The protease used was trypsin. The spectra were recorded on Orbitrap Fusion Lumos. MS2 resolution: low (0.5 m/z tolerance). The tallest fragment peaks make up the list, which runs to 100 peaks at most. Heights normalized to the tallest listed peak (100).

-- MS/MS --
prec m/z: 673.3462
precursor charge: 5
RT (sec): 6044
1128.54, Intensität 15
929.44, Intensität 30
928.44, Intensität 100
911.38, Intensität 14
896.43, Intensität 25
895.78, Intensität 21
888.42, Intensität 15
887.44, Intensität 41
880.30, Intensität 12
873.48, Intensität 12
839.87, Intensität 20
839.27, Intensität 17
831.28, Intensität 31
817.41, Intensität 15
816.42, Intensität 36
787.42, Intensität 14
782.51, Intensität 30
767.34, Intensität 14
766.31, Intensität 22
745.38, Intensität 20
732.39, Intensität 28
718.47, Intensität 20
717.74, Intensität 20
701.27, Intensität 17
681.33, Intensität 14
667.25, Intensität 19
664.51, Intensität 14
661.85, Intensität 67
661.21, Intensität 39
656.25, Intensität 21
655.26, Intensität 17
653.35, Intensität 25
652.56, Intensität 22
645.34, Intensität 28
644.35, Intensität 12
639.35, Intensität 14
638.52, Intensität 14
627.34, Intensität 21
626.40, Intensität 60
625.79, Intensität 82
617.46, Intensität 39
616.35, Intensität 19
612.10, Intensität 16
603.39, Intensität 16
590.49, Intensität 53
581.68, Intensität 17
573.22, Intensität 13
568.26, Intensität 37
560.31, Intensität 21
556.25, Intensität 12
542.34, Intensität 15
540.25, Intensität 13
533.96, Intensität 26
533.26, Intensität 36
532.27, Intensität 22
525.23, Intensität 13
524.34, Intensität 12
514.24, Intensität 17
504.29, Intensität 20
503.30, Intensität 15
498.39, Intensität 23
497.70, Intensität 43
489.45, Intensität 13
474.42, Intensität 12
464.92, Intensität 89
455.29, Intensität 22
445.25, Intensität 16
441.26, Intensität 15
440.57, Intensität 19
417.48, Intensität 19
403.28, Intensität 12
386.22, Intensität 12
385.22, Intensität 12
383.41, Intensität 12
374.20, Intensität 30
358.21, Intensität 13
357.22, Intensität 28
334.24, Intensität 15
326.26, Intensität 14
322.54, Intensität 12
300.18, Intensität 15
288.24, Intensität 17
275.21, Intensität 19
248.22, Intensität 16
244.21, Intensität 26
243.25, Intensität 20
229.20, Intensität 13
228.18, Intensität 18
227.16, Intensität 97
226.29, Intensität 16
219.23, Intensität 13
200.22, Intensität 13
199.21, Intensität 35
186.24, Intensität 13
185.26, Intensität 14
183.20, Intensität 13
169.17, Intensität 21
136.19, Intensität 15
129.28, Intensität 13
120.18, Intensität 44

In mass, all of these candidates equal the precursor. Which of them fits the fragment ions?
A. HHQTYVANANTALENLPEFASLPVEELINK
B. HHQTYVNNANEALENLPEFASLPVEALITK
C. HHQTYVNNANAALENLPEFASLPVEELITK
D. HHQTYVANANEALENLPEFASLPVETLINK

It is C, HHQTYVNNANAALENLPEFASLPVEELITK.

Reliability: 0.99
Peak labels: 120.18 imm F | 136.19 imm Y | 248.22 y2 | 334.24 b5++ | 464.92 y8++ | 474.42 y4 | 497.70 b8++ | 504.29 b4 | 533.26 b9++ | 590.49 b10++ | 603.39 y5 | 625.79 b11++ | 661.21 b12++ | 667.25 b5 | 717.74 b13++ | 732.39 y6 | 766.31 b6 | 767.34 b6 M+1 | 782.51 b14++ | 831.28 y7 | 839.27 b15++ | 880.30 b7 | 895.78 b16++ | 928.44 y8 | 929.44 y8 M+1 | 1128.54 y10